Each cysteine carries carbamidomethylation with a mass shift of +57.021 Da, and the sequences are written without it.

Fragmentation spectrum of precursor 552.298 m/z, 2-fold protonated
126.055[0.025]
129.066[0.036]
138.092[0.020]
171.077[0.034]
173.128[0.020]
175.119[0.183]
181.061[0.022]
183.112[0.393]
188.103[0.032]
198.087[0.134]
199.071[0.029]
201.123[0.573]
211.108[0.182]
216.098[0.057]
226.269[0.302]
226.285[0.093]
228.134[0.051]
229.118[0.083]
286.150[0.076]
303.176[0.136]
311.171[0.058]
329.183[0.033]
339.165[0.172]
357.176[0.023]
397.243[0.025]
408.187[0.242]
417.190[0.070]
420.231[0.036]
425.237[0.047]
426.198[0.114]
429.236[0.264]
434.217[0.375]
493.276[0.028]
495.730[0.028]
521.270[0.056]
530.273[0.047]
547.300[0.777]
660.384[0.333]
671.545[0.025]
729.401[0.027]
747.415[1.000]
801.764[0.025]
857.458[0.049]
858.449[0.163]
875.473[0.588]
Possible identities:
1) EVQSILMQR, probability 0.99
Modified residues: none | Chemical formula: C46H82N14O15S | Theoretical neutral mass: 1102.5805 Da | Cleavages seen: 7 of 8 | Protein match: 40S ribosomal protein S4 (CHLRE_06g308250v5, A8IMP6) | Precursor neutral mass: 1102.581 Da | Order not shown by the fragments: E1-V2
Fragment matches: 175.119 is y1, 303.176 is y2, 434.217 is y3, 547.300 is y4, 660.384 is y5, 747.415 is y6, 875.473 is y7, 229.118 is b2, 357.176 is b3, 286.150 is y2-NH3, 417.190 is y3-NH3, 530.273 is y4-NH3, 729.401 is y6-H2O, 857.458 is y7-H2O, 858.449 is y7-NH3, 429.236 is y7-H2O^2, 211.108 is b2-H2O, 339.165 is b3-H2O, 426.198 is b4-H2O, 201.123 is a2, 329.183 is a3, 188.103 is internal-QS-CO, 198.087 is internal-QS-H2O, 216.098 is internal-QS, 228.134 is internal-VQ

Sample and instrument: Species listed for the study: Synechocystis sp. PCC 6803 and Chlamydomonas reinhardtii. The sample: extract: co-immunoprecipitation eluate, in-gel trypsin digest. The digesting enzyme was trypsin. Which fragmentation method? HCD.